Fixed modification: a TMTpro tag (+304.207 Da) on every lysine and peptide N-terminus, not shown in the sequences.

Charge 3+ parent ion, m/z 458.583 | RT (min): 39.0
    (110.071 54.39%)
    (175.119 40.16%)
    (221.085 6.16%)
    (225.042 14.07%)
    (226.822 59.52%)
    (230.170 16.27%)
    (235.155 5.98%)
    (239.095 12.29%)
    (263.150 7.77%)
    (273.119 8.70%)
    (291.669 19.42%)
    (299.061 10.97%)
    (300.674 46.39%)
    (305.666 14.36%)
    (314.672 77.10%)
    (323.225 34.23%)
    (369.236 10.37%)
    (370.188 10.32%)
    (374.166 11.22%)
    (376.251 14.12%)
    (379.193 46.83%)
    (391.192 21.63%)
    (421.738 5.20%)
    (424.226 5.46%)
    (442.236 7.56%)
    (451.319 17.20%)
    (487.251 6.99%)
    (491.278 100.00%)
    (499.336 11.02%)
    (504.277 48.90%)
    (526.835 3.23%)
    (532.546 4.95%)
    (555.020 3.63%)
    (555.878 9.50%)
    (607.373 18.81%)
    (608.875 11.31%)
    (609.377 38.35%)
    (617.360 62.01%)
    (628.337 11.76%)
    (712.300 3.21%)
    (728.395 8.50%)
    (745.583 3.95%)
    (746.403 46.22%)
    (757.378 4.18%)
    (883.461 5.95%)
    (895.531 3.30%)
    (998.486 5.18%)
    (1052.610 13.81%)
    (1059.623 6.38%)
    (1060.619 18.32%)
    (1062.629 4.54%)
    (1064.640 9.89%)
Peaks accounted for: y1 (175.119) | y3 (391.192) | y4 (504.277) | y5 (617.360) | y6 (746.403) | y7 (883.461) | y7 2+ (442.236) | y8 (998.486) | b1 (376.251) | b2 (491.278) | b3 (628.337) | b3 2+ (314.672) | b4 (757.378) | b4 2+ (379.193) | y2-NH3 (273.119) | y3-NH3 (374.166) | y4-NH3 (487.251) | y5-NH3 2+ (300.674) | y6-H2O (728.395) | b3-H2O 2+ (305.666) | b4-H2O 2+ (370.188) | immonium H (110.071)
Proposed peptides:
- AN[Deamidated]HEILTDR (confidence 0.99)
Chemical formula: C52[13C]7H97N15[15N]2O20 | Theoretical neutral mass: 1372.7271 Da | Explained intensity: 63% | Bonds covered: 7 of 8 | Protein: Restriction endonuclease type I HsdR N-terminal domain-containing protein (Bd2673, Q6MJU5) | Protein positions: 221-229 | Residues whose order the peaks leave open: T7-D8

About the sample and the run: Cleaved with trypsin. Mass spectrometer used: Orbitrap Fusion Lumos.